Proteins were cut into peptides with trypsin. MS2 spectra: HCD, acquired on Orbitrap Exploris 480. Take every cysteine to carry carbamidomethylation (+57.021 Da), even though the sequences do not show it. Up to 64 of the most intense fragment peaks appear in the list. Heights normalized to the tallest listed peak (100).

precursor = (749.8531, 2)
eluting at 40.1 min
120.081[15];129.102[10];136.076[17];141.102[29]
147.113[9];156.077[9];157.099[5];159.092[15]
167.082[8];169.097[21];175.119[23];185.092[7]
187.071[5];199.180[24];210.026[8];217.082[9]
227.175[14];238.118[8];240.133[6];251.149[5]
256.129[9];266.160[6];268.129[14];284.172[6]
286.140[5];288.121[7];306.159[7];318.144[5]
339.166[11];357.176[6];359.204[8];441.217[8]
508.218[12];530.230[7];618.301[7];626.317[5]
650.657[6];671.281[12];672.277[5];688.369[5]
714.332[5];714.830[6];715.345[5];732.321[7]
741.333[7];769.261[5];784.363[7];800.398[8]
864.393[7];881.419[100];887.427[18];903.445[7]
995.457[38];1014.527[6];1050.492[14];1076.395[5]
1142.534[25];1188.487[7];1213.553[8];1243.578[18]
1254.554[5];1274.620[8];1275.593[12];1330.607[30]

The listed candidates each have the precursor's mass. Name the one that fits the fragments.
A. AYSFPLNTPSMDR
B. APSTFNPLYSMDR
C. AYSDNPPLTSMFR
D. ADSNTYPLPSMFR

APSTFNPLYSMDR, choice B. Totals of matched b and y ions: 3 for A, 15 for B, 2 for C and 3 for D.

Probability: 0.99
Marked peaks:
* 120.081 = F immonium
* 136.076 = Y immonium
* 141.102 = a2
* 157.099 = int. PS-CO
* 167.082 = int. PS-H2O
* 169.097 = b2
* 175.119 = y1
* 185.092 = int. PS
* 238.118 = b3-H2O
* 256.129 = b3
* 268.129 = int. PST-H2O
* 286.140 = int. PST
* 339.166 = b4-H2O
* 357.176 = b4
* 441.217 = y7²⁺
* 508.218 = y4
* 671.281 = y5
* 714.332 = y12²⁺
* 714.830 = y12²⁺+i
* 715.345 = b7
* 741.333 = p-NH3²⁺
* 784.363 = y6
* 864.393 = y7-NH3
* 881.419 = y7
* 995.457 = y8
* 1142.534 = y9
* 1243.578 = y10
* 1330.607 = y11